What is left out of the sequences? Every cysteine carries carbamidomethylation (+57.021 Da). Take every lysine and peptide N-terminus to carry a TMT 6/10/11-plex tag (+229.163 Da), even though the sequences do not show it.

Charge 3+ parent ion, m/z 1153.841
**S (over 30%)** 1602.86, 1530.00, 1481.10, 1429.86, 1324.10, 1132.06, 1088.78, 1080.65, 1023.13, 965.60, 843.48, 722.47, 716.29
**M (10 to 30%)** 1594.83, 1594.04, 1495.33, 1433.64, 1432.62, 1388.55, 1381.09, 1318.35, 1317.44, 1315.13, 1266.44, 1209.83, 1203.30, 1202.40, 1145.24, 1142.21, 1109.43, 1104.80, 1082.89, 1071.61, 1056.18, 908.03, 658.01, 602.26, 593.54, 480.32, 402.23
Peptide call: GDAEKPEEELEEDDDEELDETLS[Phospho]ER 0.80; or GDAEKPEEELEEDDDEELDET[Phospho]LSER 0.20
Source protein: Mitochondrial import receptor subunit TOM22 homolog (TOMM22, Q9NS69) | Species: Homo sapiens
Assignments, taking the likeliest candidate: 402.23: b2, 480.32: b5++, 593.54: b7++, 602.26: b4, 658.01: b8++, 716.29: y6-H3PO4, 722.47: b9++, 843.48: b11++, 908.03: b12++, 965.60: b13++, 1023.13: b14++, 1071.61: b15-H2O++, 1080.65: b15++, 1145.24: b16++, 1209.83: b17++, 1266.44: b18++, 1317.44: y11-H3PO4, 1318.35: y11-H3PO4 13C, 1381.09: y21-H3PO4++, 1388.55: b20++, 1429.86: y21++, 1432.62: y12-H3PO4, 1433.64: y12-H3PO4 13C, 1495.33: b22++, 1530.00: y23++ or b23-H3PO4++, 1594.04: b24-H3PO4++

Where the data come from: The sample under study is from Homo sapiens. Recorded for this sample: strain: HEK293T; material: cells; extract: phosphopeptide enrichment (Fe-NTA); fraction: 1. For digestion, trypsin was used. Instrument: Orbitrap Fusion Lumos (fragmentation by CID). Fragment masses are of low resolution, good to about 0.5 m/z.